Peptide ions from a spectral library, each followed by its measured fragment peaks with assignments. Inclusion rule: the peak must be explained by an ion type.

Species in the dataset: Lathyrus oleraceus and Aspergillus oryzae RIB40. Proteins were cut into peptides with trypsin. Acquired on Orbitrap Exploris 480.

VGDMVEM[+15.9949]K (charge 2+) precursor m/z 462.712
<pre>
129.10 / 44 (a2)
147.11 / 35 (y1)
157.10 / 36 (b2)
272.12 / 35 (b3)
423.20 / 41 (y3)
522.26 / 33 (y4)
704.33 / 39 (y6-64)
761.35 / 100 (y7-64)
768.33 / 33 (y6)
825.35 / 92 (y7)
</pre>
Posterior probability: 98%

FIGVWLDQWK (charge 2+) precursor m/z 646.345
<pre>
120.08 / 67 (immonium F)
129.10 / 11 (y1-18)
159.09 / 13 (immonium W)
233.16 / 100 (a2)
261.16 / 26 (b2)
318.18 / 34 (b3)
333.19 / 8 (y2)
343.18 / 9 (internal-GVW)
444.22 / 10 (y3-17)
461.26 / 11 (y3)
576.28 / 21 (y4)
689.36 / 22 (y5)
875.44 / 45 (y6)
1031.53 / 81 (y8)
</pre>
Posterior probability: 99%

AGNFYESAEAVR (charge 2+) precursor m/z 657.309
<pre>
120.08 / 17 (immonium F)
136.08 / 21 (immonium Y)
175.12 / 17 (y1)
243.11 / 44 (b3)
474.27 / 9 (y4)
545.31 / 18 (y5)
632.34 / 55 (y6)
761.38 / 90 (y7)
924.45 / 100 (y8)
1071.53 / 24 (y9)
</pre>
Posterior probability: 99%

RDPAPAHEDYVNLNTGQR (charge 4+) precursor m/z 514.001
<pre>
136.08 / 12 (immonium Y)
158.09 / 2 (y1-17)
175.12 / 15 (y1)
200.14 / 6 (internal-NL-28)
214.12 / 2 (internal-VN)
216.10 / 2 (internal-NT)
222.12 / 2 (y4-18^2)
228.13 / 4 (internal-NL)
231.13 / 3 (y4^2)
272.13 / 22 (b2)
279.14 / 5 (y5-18^2)
279.64 / 3 (y5-17^2)
286.15 / 3 (y2-17)
303.18 / 4 (y2)
336.18 / 3 (y6-17^2)
343.17 / 3 (y3-17)
360.20 / 27 (y3)
369.19 / 3 (b3)
373.19 / 11 (b7^2)
412.23 / 2 (a4)
437.71 / 12 (b8^2)
440.23 / 13 (b4)
443.24 / 2 (y4-18)
461.25 / 42 (y4)
495.22 / 99 (b9^2)
550.23 / 2 (internal-PAHED)
557.28 / 16 (y5-18)
558.27 / 23 (y5-17)
575.29 / 47 (y5)
576.76 / 100 (b10^2)
580.32 / 3 (a6)
608.32 / 14 (b6)
626.29 / 31 (b11^2)
670.36 / 3 (y6-18)
671.35 / 8 (y6-17)
683.32 / 45 (b12^2)
688.37 / 8 (y6)
739.86 / 8 (b13^2)
745.37 / 6 (b7)
784.40 / 2 (y7-18)
802.42 / 5 (y7)
</pre>
Posterior probability: 99%